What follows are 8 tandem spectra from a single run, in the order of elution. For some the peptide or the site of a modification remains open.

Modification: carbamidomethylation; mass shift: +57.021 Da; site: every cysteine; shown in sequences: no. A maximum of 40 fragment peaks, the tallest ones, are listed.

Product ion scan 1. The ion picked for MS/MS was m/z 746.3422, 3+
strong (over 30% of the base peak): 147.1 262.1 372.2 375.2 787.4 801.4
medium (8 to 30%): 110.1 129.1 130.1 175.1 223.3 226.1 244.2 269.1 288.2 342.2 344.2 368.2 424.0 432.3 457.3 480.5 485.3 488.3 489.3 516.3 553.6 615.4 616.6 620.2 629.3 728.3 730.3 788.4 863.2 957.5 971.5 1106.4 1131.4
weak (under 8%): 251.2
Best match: not identified

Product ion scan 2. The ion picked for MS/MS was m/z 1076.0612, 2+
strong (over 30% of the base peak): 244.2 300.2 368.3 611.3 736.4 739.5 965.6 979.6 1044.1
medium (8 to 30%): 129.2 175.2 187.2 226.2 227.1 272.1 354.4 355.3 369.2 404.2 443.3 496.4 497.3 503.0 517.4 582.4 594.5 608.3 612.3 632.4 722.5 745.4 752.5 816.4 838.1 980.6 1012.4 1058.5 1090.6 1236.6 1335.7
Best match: GEILGGM[Oxidation]AAVEQPE[Methyl]KPAAQPK
Confidence in the match: medium
Other candidates: GEILGGM[Oxidation]AAVE[Methyl]QPEKPAAQPK - very low
Peak assignments (best match): 129.2 = y1-H2O | 187.2 = b2 | 226.2 = y2-H2O | 244.2 = y2 | 272.1 = a3 | 300.2 = b3 | 443.3 = y4 | 496.4 = y5-H2O | 497.3 = y5-NH3 | 611.3 = y6 | 612.3 = y6 13C | 722.5 = y7-NH3 | 739.5 = y7 | 745.4 = b8 | 816.4 = b9 | 979.6 = y9 | 980.6 = y9 13C | 1090.6 = y10-NH3 | 1236.6 = y11 | 1335.7 = y12

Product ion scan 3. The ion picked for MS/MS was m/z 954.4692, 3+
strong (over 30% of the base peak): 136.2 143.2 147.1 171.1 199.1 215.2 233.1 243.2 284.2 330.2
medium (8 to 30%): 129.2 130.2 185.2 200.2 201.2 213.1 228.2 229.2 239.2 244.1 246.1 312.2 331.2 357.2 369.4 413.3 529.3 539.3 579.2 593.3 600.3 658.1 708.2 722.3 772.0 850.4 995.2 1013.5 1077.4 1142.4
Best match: AVIESENSAERDQLLENLQE[Methyl]GM[Oxidation]EVK
Confidence in the match: very low
Other candidates: AVIESENSAERDQLLENLQEGM[Oxidation]E[Methyl]VK - very low
Peak assignments (best match): 143.2 = a2 | 147.1 = y1 | 171.1 = b2 | 228.2 = y2-H2O | 229.2 = y2-NH3 | 246.1 = y2 | 284.2 = b3 | 357.2 = y3-H2O | 413.3 = b4 | 539.3 = y9 2+ | 579.2 = y5 | 722.3 = y6 | 772.0 = b14 2+ or y13-H2O 2+ | 850.4 = y7 | 1013.5 = b10-NH3 | 1077.4 = y9 | 1142.4 = b20 2+

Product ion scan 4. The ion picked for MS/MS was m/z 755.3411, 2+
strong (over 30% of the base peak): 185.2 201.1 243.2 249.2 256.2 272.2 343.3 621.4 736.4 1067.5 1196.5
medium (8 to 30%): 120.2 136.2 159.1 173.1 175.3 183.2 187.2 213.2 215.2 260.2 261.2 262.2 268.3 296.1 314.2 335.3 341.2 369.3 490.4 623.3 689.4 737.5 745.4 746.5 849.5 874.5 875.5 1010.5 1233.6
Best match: no confident match

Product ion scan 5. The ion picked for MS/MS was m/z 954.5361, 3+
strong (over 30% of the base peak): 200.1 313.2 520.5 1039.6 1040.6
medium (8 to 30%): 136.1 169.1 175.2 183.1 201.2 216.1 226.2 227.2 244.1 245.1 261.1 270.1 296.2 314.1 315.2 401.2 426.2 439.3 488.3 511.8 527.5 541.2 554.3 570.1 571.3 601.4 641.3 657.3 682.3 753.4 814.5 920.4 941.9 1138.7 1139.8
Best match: AQILQQAGTSVLAQAN[Deamidated]QVPQNVLSLLR
Confidence in the match: very low
Other candidates: AQILQQAGTSVLAQ[Deamidated]ANQVPQNVLSLLR - very low; AQILQQAGTSVLAQANQ[Deamidated]VPQNVLSLLR - very low
Peak assignments (best match): 175.2 = y1 | 183.1 = b2-NH3 | 200.1 = b2 | 270.1 = y2-H2O | 296.2 = b3-NH3 | 313.2 = b3 | 401.2 = y3 | 426.2 = b4 | 488.3 = y4 | 520.5 = y9 2+ | 554.3 = b5 | 570.1 = y10 2+ | 601.4 = y5 | 641.3 = b13 2+ | 682.3 = b6 | 753.4 = b7 | 814.5 = y7 | 1039.6 = y9 | 1040.6 = y9 13C | 1138.7 = y10 | 1139.8 = y10 13C

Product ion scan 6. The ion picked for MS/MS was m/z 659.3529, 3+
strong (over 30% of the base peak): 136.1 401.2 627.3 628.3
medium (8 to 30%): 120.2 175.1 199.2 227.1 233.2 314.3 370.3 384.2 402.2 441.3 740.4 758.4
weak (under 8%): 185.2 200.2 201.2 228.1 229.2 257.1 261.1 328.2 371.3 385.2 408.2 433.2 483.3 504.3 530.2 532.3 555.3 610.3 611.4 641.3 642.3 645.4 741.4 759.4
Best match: IIE[Methyl]LAGFLDSYIPEPER
Confidence in the match: fairly high
Mods: methylation on E3
Bonds covered: 9 of 16
Peak assignments: 120.2 = imm(F) | 136.1 = imm(Y) | 175.1 = y1 | 199.2 = a2 | 201.2 = y3 2+ | 227.1 = b2 | 314.3 = y5 2+ | 370.3 = b3 | 371.3 = b3 13C | 384.2 = y3-NH3 | 401.2 = y3 | 402.2 = y3 13C | 483.3 = b4 | 530.2 = y4 | 627.3 = y5 | 628.3 = y5 13C | 740.4 = y6 | 741.4 = y6 13C | 758.4 = b7 | 759.4 = b7 13C

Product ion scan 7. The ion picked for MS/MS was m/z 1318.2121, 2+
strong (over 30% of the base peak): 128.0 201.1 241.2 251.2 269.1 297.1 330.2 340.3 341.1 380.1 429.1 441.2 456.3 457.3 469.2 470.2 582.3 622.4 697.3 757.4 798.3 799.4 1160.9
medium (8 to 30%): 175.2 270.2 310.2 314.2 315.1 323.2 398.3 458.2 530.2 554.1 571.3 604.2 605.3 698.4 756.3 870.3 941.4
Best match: [Acetyl]-LIAELDTPAATLSEDLALNADPLVK
Confidence in the match: low
Peak assignments: 128.0 = a1 | 241.2 = a2 | 251.2 = b2-H2O | 269.1 = b2 | 323.2 = b3-NH3 | 340.3 = b3 | 441.2 = a4 | 456.3 = y4 | 469.2 = b4 | 571.3 = y5 | 582.3 = b5 | 697.3 = b6 | 756.3 = y7 | 798.3 = b7

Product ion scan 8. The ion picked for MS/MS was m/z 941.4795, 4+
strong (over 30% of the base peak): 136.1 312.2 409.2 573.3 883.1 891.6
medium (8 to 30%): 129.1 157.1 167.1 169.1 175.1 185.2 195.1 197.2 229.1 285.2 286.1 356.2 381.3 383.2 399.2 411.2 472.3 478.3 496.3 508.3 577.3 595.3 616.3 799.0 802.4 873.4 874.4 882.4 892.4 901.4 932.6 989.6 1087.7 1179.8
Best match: GVQAM[Oxidation]LDAVIDYLPSPVD[Dehydrated]VPAINGILDDGKDTPAER
Confidence in the match: very low
Other candidates: GVQAM[Oxidation]LDAVIDYLPSPVDVPAINGILD[Dehydrated]DGKDTPAER - very low; GVQAM[Oxidation]LDAVIDYLPSPVDVPAINGILDD[Dehydrated]GKDTPAER - very low
Peak assignments (best match): 129.1 = a2 | 136.1 = imm(Y) | 157.1 = b2 | 175.1 = y1 | 285.2 = b3 | 356.2 = b4 | 409.2 = y7 2+ | 472.3 = y4 | 573.3 = y5 | 616.3 = b6 | 802.4 = b8 | 873.4 = y8 | 891.6 = y17 2+ | 901.4 = b9 | 989.6 = y19 2+ | 1087.7 = y21 2+ | 1179.8 = y23 2+

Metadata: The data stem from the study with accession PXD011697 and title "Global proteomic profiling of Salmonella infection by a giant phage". Taxonomy: Salmonella phage SPN3US. Sample conditions: material: cells; medium: M9CA medium with glucose. Digestion protease: trypsin. The experiment used Orbitrap Fusion Lumos as its mass spectrometer. Fragment m/z values are accurate only to about 0.5.